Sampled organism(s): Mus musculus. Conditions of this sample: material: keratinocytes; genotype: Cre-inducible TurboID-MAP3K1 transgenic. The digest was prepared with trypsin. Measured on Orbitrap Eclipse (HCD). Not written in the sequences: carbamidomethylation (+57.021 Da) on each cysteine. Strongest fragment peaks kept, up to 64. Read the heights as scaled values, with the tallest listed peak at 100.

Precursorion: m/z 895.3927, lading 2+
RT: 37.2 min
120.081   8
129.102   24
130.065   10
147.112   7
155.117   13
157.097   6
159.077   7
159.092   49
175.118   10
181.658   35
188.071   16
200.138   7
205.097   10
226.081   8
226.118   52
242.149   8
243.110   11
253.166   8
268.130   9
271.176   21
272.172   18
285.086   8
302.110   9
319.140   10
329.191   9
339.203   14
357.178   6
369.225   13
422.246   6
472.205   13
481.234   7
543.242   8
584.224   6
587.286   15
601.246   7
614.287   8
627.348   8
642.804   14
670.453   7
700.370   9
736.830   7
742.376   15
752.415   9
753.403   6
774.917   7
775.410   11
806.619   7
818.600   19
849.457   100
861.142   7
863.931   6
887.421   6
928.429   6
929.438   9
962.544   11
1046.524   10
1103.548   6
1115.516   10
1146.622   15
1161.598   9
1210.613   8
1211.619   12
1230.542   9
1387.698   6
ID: KAAPSTADEGWDNQNW (confidence 0.90)
Elemental formula: C77H108N22O28 | Calculated monoisotopic mass: 1788.7703 Da | Error: +0.3 ppm | Bonds covered: 7 of 15 | Protein: ADP-ribosylation factor GTPase-activating protein 1 (Arfgap1, Q9EPJ9) | Species: Mus musculus | Precursor neutral mass: 1788.771 Da
Peak identities: 159.092 immonium W | 200.138 b2 | 205.097 y1 | 253.166 b3-H2O | 271.176 b3 | 302.110 y2-NH3 | 319.140 y2 | 627.348 b7 | 742.376 b8 | 928.429 b10
Looks chimeric with: LQPQITM[Oxidation]IPPSAQPPR/2 at m/z 895.48, with 175.118 y1 | 242.149 b2 | 272.172 y2 | 339.203 b3 | 369.225 y3 | 849.457 y8 | 962.544 y9